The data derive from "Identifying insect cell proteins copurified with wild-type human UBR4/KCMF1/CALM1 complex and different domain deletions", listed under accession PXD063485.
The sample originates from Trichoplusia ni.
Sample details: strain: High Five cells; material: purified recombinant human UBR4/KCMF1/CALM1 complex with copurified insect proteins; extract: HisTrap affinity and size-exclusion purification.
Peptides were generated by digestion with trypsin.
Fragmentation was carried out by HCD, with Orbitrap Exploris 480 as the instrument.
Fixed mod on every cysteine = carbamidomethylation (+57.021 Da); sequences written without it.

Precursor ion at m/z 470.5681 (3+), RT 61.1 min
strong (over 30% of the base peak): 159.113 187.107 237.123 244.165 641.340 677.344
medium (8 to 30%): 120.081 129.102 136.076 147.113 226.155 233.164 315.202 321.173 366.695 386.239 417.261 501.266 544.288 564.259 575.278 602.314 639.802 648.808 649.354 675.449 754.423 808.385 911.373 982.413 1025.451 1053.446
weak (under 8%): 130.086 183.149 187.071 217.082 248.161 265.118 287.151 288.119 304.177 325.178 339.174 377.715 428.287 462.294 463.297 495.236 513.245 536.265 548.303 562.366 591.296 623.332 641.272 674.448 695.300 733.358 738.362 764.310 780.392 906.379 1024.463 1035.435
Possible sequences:
1) LFRMEMTDAAPK [99%]
Mods: none; Theoretical neutral mass: 1408.6843 Da; Precursor mass error: -1.3 ppm; Explained intensity: 48%; Organism: Trichoplusia ni; Neutral mass: 1408.682 Da
Fragment matches: 147.11 -> y1 | 244.17 -> y2 | 315.20 -> y3 | 386.24 -> y4 | 501.27 -> y5 | 602.31 -> y6 | 733.36 -> y7 | 575.28 -> y10++ | 648.81 -> y11++ | 417.26 -> b3 | 548.30 -> b4 | 677.34 -> b5 | 339.17 -> b5++ | 808.39 -> b6 | 1024.46 -> b8 | 129.10 -> y1-H2O | 130.09 -> y1-NH3 | 226.16 -> y2-H2O | 639.80 -> y11-H2O++ | 233.16 -> a2 | 780.39 -> a6 | 187.07 -> int. DA | 217.08 -> int. TD | 288.12 -> int. TDA | 304.18 -> int. FR | 564.26 -> int. FRME | 120.08 -> F immonium